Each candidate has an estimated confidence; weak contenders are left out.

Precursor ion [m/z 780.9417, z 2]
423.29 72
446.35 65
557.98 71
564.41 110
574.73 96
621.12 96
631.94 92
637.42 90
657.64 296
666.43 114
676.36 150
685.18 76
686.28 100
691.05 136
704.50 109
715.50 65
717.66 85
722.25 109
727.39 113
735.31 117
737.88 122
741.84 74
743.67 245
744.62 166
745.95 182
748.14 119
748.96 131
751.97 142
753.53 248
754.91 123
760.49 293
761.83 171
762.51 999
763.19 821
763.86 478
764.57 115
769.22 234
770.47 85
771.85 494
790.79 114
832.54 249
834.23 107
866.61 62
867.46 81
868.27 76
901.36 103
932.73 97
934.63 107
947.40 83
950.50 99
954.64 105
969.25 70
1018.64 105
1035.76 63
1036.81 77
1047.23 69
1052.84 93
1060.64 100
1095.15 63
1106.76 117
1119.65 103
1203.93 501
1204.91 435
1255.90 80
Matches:
  TKQPAGIVTNQLYK, 90%
PTMs: none | Bonds covered: 5 of 13 | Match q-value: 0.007 | Precursor neutral mass: 1559.869 Da
Fragment assignments: 423.29 [y3]; 666.43 [y12^2+]; 771.85 [precursor-H2O^2+]; 1035.76 [y9]; 1106.76 [y10]; 1203.93 [y11]; 1204.91 [y11 isotope]

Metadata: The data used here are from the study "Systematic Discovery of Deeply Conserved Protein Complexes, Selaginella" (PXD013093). In terms of species, the sample is from Selaginella moellendorffii. Recorded for this sample: run type: fraction series; material: green tissue; extract: native protein extract, size exclusion chromatography; fraction: SEC fraction 33. Proteins were digested with trypsin. The spectra were recorded on Orbitrap Fusion Lumos. Expect fragment mass errors of up to 0.5 m/z.